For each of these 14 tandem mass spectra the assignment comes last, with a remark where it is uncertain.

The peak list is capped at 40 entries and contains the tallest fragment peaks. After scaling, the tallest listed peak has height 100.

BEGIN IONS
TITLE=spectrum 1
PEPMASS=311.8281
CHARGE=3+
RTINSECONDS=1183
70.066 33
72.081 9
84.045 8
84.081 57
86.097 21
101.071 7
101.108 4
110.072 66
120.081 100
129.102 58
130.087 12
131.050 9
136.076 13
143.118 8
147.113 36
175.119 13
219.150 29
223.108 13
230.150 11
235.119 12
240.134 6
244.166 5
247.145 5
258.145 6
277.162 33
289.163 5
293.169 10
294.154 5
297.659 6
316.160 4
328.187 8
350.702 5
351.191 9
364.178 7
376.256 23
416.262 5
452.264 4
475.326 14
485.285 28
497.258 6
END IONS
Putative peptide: FPHS(-h2o)AHQK (unlikely, 15%); else KEEMPATK (unlikely, 10%)
Another sequence also explains some of the peaks.
Precursor neutral mass: 932.462 Da
Fragment matches for the first candidate: 70.07 immonium P, 84.05 immonium Q-NH3, 84.08 immonium K-NH3, 101.07 immonium Q, 101.11 immonium K, 110.07 immonium H, 120.08 immonium F, 129.10 y1-H2O, 130.09 y1-NH3, 147.11 y1, 258.15 y2-NH3, 364.18 b3-H2O

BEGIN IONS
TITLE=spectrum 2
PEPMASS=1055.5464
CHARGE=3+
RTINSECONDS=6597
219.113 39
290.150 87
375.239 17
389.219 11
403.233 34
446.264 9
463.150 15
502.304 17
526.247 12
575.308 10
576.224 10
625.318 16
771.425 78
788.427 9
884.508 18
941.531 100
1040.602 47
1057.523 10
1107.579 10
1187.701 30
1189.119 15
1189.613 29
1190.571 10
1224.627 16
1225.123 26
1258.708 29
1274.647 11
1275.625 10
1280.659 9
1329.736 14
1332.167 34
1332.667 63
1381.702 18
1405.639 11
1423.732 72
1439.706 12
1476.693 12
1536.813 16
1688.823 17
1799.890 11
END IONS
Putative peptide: AFALVSQAYTSIIADDFAAFVGLPVEEAVK + a sodium ion in place of a proton (+21.982 Da) (site open) (probable, 90%)
Source protein: COP9 signalosome complex subunit 8 (COPS8, Q99627) | Species: Homo sapiens | Precursor neutral mass: 3163.617 Da
Fragment matches: 219.11 b2, 290.15 b3, 375.24 a4, 389.22 int(AAFV), 403.23 b4, 446.26 y4, 502.30 b5, 575.31 y5, 625.32 int(PVEEAV), 771.43 y7, 788.43 b8, 884.51 y8, 941.53 y9, 1040.60 y10, 1107.58 y21^2, 1189.12 y22^2, 1189.61 y22^2 M+1, 1224.63 y23^2, 1225.12 y23^2 M+1, 1258.71 y12, 1329.74 y13, 1332.17 y25^2, 1332.67 y25^2 M+1, 1381.70 y26^2, 1688.82 b16, 1799.89 y17

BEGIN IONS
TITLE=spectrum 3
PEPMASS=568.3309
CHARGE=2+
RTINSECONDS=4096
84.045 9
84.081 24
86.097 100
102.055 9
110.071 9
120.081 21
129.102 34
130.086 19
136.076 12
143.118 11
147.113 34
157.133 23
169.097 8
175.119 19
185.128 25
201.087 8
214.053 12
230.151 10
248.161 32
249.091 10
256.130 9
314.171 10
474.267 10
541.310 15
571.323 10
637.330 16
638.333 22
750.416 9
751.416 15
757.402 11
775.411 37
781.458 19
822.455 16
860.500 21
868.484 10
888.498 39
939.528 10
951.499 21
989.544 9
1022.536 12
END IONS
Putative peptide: (cam)-IRVDFSITK (possible, 60%)
Precursor neutral mass: 1134.647 Da
Fragment matches: 84.08 immonium K-NH3, 86.10 immonium L/I, 120.08 immonium F, 129.10 y1-H2O, 130.09 y1-NH3, 143.12 a1, 147.11 y1, 230.15 y2-H2O, 248.16 y2, 474.27 y8-H2O^2, 541.31 b4, 757.40 b6-H2O, 775.41 b6, 860.50 a7, 888.50 b7, 989.54 b8

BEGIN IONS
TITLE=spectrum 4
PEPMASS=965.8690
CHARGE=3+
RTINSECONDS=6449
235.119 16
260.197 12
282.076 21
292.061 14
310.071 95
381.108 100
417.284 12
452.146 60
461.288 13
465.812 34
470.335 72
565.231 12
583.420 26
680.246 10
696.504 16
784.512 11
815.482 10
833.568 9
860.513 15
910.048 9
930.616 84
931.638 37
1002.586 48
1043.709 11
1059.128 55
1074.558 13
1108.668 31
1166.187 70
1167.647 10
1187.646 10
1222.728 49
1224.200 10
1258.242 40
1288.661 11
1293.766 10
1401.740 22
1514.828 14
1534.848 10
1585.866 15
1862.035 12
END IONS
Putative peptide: C(triox)SAAALDVLANVYRDELLPHILPLLK (probable, 85%)
Calculated mass: 2894.5576 Da | Precursor error: +9.5 ppm | Cleavages seen: 16 of 25 | Source protein: Transportin-1 (TNPO1, Q92973) | Species: Homo sapiens | Precursor neutral mass: 2894.585 Da | Residues whose order the peaks leave open: C1-A3, A10-N11, Y13-L17, P23-L24, L25-K26
Fragment matches: 235.12 int(PH), 260.20 y2, 282.08 a3, 292.06 b3-H2O, 310.07 b3, 381.11 b4, 417.28 y7^2, 452.15 b5, 461.29 int(LLPH), 465.81 y8^2, 470.34 y4, 565.23 b6, 583.42 y5, 696.50 y6, 833.57 y7, 860.51 y14^2, 910.05 y15^2, 930.62 y8, 1002.59 y17^2, 1043.71 y9, 1059.13 y18^2, 1108.67 y19^2, 1166.19 y20^2, 1222.73 y21^2, 1258.24 y22^2, 1293.77 y23^2

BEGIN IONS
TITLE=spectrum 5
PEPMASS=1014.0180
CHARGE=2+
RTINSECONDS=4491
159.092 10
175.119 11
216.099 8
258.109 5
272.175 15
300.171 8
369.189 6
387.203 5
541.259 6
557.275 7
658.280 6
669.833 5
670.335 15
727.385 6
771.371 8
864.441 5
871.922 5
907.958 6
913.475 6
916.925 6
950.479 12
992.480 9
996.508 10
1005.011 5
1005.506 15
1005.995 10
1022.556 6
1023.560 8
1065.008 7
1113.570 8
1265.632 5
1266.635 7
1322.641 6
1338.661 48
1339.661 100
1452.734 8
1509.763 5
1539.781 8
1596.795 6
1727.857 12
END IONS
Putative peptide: LVAFSSGVEN(deam)PHGVWAVTR (likely, 75%)
Precursor neutral mass: 2026.021 Da
Fragment matches: 159.09 immonium W, 175.12 y1, 907.96 y17^2, 1005.01 p-H2O^2, 1005.51 b10, 1022.56 y9, 1023.56 y9 M+1, 1266.64 y11, 1509.76 y14, 1596.80 y15

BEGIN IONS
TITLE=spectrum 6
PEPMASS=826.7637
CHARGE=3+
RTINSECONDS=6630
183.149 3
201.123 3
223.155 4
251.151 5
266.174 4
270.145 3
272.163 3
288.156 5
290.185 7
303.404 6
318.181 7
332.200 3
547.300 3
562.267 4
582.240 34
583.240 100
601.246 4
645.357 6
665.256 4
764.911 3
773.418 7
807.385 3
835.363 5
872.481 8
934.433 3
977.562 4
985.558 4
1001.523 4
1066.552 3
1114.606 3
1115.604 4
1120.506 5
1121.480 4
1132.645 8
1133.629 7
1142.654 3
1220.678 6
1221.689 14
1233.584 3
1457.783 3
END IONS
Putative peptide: LREC(triox)DGLVDALIFIVQAEIGQK (unlikely, 35%)
Precursor neutral mass: 2477.269 Da
Fragment matches: 645.36 y6, 665.26 b5, 773.42 y7, 835.36 b7, 872.48 y8, 934.43 b8, 985.56 y9, 1115.60 y10-NH3, 1120.51 b10, 1132.65 y10, 1233.58 b11

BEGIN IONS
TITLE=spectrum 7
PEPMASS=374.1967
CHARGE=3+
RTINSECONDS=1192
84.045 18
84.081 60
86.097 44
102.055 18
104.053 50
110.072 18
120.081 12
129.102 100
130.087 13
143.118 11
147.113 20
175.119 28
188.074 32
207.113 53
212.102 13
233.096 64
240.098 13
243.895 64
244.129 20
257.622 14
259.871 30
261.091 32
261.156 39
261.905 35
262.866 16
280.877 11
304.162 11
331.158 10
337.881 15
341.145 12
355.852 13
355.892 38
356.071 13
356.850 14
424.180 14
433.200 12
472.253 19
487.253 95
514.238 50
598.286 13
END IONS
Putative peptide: QE(-h2o)PSPKPNNK (unlikely, 20%); else QEPS(-h2o)PKPNNK (unlikely, 15%)
Too few site-determining ions to place the modification firmly.
Precursor neutral mass: 1119.568 Da
Fragment matches for the first candidate: 84.05 immonium Q-NH3, 84.08 immonium K-NH3, 129.10 y1-H2O, 130.09 y1-NH3, 147.11 y1, 212.10 a2, 240.10 b2, 244.13 y2-NH3, 261.16 y2, 424.18 b4, 472.25 y4

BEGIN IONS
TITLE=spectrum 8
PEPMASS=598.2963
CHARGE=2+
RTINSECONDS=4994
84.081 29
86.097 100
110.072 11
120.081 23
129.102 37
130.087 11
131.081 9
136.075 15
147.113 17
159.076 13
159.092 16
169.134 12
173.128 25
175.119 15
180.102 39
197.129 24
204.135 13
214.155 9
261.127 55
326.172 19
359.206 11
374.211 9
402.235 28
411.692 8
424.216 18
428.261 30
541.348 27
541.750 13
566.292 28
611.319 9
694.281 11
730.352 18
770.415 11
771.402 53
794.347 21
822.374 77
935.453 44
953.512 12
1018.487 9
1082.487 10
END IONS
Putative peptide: IM(ox)LPWDPTGK with a sodium ion in place of a proton (+21.982 Da); the site is not settled (probable, 90%)
Source protein: Small ribosomal subunit protein uS3 (RPS3, P23396) | Species: Homo sapiens | Precursor neutral mass: 1194.578 Da
Fragment matches: 84.08 immonium K-NH3, 86.10 immonium L/I, 129.10 y1-H2O, 130.09 y1-NH3, 131.08 int(TG-CO), 147.11 y1, 159.08 int(TG), 159.09 immonium W, 197.13 b2-CH4SO, 204.14 y2, 261.13 b2, 374.21 b3, 402.24 y4, 411.69 y7^2, 541.75 y9^2, 566.29 p-CH4SO^2, 730.35 b6-CH4SO, 794.35 b6, 822.37 y7, 935.45 y8, 1082.49 y9

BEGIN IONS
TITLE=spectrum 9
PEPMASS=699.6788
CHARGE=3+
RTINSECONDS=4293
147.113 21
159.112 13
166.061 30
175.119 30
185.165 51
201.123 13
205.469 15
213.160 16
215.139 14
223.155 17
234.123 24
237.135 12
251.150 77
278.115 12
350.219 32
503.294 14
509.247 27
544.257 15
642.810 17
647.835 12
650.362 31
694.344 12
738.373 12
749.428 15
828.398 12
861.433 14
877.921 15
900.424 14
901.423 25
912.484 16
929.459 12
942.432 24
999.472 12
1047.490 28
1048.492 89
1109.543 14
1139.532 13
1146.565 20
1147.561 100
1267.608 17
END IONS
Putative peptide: VIEC(pam)DVVKDYAFVHMEK selected as M+1 (probable, 90%)
Calculated mass: 2095.0118 Da | Cleavages seen: 7 of 16 | Source protein: RNA-binding protein 14 (RBM14, Q96PK6) | Species: Homo sapiens | Precursor neutral mass: 2096.015 Da (M+1 peak) | Residues whose order the peaks leave open: V1-I2, C4-V7, D9-Y10, A11-V13, H14-E16
Fragment matches: 147.11 y1, 185.17 a2, 213.16 b2, 544.26 y4, 861.43 y7, 877.92 y14^2, 942.43 y15^2, 1139.53 y9, 1267.61 y10

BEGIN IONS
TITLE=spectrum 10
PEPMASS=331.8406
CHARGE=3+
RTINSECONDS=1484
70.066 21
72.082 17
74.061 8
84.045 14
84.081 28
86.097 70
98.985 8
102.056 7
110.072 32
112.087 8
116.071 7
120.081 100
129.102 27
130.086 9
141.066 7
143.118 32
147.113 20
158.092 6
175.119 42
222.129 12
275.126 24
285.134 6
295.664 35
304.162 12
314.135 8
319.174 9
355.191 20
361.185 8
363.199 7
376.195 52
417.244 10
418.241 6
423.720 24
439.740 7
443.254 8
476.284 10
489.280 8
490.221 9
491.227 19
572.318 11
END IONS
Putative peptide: FHHT(-h2o)IGGSR (probable, 90%)
Calculated mass: 992.4940 Da | Precursor error: +6.0 ppm | Cleavages seen: 7 of 8 | Source protein: Large ribosomal subunit protein eL15 (RPL15, P61313) | Species: Homo sapiens | Precursor neutral mass: 992.500 Da | Residues whose order the peaks leave open: G7-S8
Fragment matches: 86.10 immonium L/I, 110.07 immonium H, 112.09 immonium R-NH3, 120.08 immonium F, 158.09 y1-NH3, 175.12 y1, 275.13 int(HH), 285.13 b2, 319.17 y3, 355.19 y7^2, 376.20 y4, 423.72 y8^2, 489.28 y5, 572.32 y6

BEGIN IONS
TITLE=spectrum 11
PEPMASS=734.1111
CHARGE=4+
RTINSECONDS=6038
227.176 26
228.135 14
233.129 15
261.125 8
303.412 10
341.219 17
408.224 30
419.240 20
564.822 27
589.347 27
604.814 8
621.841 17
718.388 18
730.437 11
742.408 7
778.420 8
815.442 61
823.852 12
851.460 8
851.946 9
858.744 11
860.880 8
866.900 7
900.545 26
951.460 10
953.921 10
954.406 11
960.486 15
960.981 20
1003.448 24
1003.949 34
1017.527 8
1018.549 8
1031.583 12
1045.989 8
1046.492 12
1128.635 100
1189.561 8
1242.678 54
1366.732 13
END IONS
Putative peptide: VPYPVFESNPEFLYVEGLPEGIPFR + a potassium ion in place of a proton (+37.956 Da) (site open) (possible, 40%)
Precursor neutral mass: 2932.415 Da
Fragment matches: 408.22 y7^2, 419.24 y3, 589.35 y5, 718.39 y6, 815.44 y7, 1189.56 y20^2

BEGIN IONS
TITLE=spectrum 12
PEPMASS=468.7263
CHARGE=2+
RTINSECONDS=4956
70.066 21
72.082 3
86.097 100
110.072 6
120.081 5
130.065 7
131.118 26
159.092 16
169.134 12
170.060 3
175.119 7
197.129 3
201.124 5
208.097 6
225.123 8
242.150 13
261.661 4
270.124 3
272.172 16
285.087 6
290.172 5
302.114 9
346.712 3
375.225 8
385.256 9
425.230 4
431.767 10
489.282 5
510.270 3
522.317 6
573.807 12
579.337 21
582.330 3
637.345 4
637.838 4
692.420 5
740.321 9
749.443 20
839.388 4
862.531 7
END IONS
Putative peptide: PVDDTSFR (likely, 65%)
Precursor neutral mass: 935.438 Da
Fragment matches: 70.07 immonium P, 72.08 immonium V, 120.08 immonium F, 169.13 a2, 175.12 y1, 197.13 b2, 510.27 y4, 740.32 y6, 839.39 y7

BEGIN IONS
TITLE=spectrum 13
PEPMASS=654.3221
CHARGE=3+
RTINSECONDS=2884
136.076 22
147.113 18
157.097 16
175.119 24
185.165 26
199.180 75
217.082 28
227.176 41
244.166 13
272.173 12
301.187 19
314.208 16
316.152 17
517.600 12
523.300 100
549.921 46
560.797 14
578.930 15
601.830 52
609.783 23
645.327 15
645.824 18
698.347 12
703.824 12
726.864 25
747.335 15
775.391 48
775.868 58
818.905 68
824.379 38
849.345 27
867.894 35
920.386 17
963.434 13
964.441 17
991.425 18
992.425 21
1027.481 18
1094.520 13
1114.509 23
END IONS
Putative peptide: IISPGSSTPSSTRS(ph)PPPGR (possible, 60%); else IISPGSSTPS(ph)STRSPPPGR (unlikely, 15%); else IISPGSSTPSS(ph)TRSPPPGR (unlikely, 10%)
Too few site-determining ions to place the modification firmly.
Source protein: Regulation of nuclear pre-mRNA domain-containing protein 2 (RPRD2, Q5VT52) | Species: Homo sapiens | Precursor neutral mass: 1959.944 Da
Fragment matches for the first candidate: 175.12 y1, 199.18 a2, 227.18 b2, 314.21 b3, 523.30 y5, 549.92 y16^3, 560.80 y11-H3PO4^2, 578.93 y17^3, 609.78 y11^2, 698.35 y14-H3PO4^2, 703.82 y13^2, 726.86 y15-H3PO4^2, 747.34 y14^2, 775.39 y16-H3PO4^2, 818.91 y17-H3PO4^2, 824.38 y16^2, 867.89 y17^2

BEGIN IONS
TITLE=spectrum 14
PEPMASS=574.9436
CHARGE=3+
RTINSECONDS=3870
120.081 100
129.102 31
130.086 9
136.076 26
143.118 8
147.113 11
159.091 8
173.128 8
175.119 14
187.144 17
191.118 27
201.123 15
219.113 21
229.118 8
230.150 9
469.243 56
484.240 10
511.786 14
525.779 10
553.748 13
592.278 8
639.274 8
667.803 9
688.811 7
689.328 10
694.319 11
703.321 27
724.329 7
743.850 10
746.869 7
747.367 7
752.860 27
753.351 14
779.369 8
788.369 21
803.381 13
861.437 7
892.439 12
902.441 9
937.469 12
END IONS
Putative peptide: FAVALDSEQNNIHVK with a calcium ion in place of two protons (+37.947 Da); the site is not settled (possible, 40%)
Precursor neutral mass: 1721.809 Da
Fragment matches: 120.08 immonium F, 129.10 y1-H2O, 130.09 y1-NH3, 147.11 y1, 191.12 a2, 201.12 int(LD-CO), 219.11 b2, 229.12 int(LD), 553.75 y9^2, 667.80 y11^2, 694.32 y12-H2O^2, 703.32 y12^2, 743.85 y13-H2O^2, 752.86 y13^2, 779.37 y14-H2O^2, 788.37 y14^2

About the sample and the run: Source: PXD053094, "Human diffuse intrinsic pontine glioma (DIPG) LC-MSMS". The sample was obtained from Homo sapiens. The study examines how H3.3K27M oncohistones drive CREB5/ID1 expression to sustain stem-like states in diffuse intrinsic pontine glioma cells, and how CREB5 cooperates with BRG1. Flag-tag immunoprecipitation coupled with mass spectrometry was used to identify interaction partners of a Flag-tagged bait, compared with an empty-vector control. The digesting enzyme was trypsin. Spectra were acquired by HCD fragmentation; the instrument was Q Exactive HF.